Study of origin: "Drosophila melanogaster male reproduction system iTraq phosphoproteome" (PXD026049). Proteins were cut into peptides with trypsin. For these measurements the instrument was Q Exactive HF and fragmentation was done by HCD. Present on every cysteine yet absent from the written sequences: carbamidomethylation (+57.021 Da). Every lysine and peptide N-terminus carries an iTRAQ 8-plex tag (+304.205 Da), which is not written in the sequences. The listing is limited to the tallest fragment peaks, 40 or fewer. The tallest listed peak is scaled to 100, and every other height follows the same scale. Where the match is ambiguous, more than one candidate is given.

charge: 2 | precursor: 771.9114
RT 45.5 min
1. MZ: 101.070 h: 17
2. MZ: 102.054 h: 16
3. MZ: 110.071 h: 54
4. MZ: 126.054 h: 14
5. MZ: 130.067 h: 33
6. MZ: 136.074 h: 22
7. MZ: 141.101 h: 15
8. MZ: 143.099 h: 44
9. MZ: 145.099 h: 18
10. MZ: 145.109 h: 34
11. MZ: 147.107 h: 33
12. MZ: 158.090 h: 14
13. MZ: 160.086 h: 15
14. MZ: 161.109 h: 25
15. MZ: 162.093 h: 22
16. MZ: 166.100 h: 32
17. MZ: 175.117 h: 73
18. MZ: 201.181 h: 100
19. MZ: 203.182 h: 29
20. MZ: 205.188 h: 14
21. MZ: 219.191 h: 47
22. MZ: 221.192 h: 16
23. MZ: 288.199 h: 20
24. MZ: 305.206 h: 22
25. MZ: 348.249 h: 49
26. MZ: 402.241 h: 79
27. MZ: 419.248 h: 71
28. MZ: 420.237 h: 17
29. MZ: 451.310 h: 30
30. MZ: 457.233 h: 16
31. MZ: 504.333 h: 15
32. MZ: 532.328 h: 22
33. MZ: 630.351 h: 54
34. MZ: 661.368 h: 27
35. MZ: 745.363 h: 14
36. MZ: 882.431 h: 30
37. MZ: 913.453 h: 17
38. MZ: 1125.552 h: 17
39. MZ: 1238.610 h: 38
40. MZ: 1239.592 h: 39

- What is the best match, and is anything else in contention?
  NLEHDLDNLR (0.99)

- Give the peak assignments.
  y1 175.12 | y2 288.20 | y3 402.24 | y5 630.35 | y6 745.36 | y7 882.43 | b1 419.25 | b2 532.33 | b3 661.37 | b5 913.45 | b5++ 457.23 | y1-NH3 158.09 | a2 504.33 | E immonium 102.05 | H immonium 110.07 | cleaved tag 305.21